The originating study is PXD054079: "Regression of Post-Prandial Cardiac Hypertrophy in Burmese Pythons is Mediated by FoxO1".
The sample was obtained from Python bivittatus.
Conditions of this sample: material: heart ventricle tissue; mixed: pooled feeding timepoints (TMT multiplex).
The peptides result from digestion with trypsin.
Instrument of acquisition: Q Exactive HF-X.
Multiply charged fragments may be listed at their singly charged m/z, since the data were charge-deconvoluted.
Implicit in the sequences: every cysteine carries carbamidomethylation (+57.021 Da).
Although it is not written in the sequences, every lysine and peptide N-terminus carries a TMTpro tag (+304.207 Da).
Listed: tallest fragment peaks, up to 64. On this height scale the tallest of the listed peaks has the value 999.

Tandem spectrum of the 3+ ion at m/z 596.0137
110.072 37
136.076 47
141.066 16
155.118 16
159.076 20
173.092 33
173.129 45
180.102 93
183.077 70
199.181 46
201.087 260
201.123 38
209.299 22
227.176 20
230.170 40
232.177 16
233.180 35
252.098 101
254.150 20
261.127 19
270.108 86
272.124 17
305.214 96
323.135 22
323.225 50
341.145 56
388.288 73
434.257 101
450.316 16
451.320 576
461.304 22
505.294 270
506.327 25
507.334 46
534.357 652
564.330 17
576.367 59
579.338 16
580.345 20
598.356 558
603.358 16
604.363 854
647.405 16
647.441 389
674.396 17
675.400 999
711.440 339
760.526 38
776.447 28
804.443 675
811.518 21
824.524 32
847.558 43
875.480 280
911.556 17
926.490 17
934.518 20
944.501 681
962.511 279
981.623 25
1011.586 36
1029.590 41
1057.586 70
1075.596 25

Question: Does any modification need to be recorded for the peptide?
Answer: Yes, record oxidation on M10.

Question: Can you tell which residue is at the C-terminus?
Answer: Lysine [K].

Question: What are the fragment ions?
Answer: y1 +K = 451.32; y2 +M(ox) = 598.36; y3 +L = 711.44; y4 +L = 824.52; y5 +S = 911.56; b1 +E = 434.26; b2 +A = 505.29; b3 +V = 604.36; b4 +A = 675.40; b5 +E = 804.44; b6 +A = 875.48; b7 +S = 962.51; b8 +L = 1075.60; y2-CH4SO = 534.36; y2-H2O = 580.35; y3-CH4SO = 647.44; y4-CH4SO = 760.53; y5-CH4SO = 847.56; b7-H2O = 944.50; b8-H2O = 1057.59; a3 = 576.37; a4 = 647.41; a5 = 776.45; a7 = 934.52; int. AS-H2O = 141.07; int. AS = 159.08; int. AE-CO = 173.09; int. SL-CO = 173.13; int. AE-H2O = 183.08; int. LL-CO = 199.18; int. AE = 201.09; int. SL = 201.12; int. LL = 227.18; int. LM(ox) = 261.13; int. AEA = 272.12; intact tag = 305.21

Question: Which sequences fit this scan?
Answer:
#1 EAVAEASLLM(ox)K - 99%

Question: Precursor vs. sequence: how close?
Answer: The calculated m/z equals 596.0140; accordingly, the error equals -0.6 ppm.

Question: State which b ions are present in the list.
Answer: b1, b2, b3, b4, b5, b6, b7 and b8.

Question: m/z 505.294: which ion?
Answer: m/z 505.294 is identified as b2, representing the first 2 residues (EA), charge 1+.

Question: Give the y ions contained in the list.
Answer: y1, y2, y3, y4 and y5.